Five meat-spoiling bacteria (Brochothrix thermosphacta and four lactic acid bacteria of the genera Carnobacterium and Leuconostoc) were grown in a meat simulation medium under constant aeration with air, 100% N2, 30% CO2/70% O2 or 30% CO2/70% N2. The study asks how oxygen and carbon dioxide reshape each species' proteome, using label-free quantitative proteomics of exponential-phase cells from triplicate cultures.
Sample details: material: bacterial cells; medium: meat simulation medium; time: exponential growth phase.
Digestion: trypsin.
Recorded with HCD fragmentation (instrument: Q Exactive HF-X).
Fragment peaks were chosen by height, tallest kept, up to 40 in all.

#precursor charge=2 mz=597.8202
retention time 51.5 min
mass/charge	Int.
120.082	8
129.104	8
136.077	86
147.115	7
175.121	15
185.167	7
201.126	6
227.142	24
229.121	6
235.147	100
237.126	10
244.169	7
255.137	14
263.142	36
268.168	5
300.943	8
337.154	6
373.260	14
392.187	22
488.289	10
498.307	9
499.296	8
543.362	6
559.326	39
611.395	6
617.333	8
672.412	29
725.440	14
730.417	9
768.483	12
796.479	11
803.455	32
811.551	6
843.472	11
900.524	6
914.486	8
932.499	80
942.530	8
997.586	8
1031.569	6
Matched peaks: 175.121 [y1], 373.260 [y3], 488.289 [y4], 559.326 [y5], 672.412 [y6], 803.455 [y7], 932.499 [y8], 1031.569 [y9], 263.142 [b2], 392.187 [b3], 914.486 [y8-H2O], 235.147 [a2], 201.126 [int(VE-CO)], 229.121 [int(VE)], 136.077 [imm Y]
What it could be:
1) YVEMIADVVR 0.99
Molecular formula: C53H87N13O16S | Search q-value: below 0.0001 | Taxon: Leuconostoc gasicomitatum | Measured neutral mass: 1193.626 Da | Order not fixed by the main ion series: none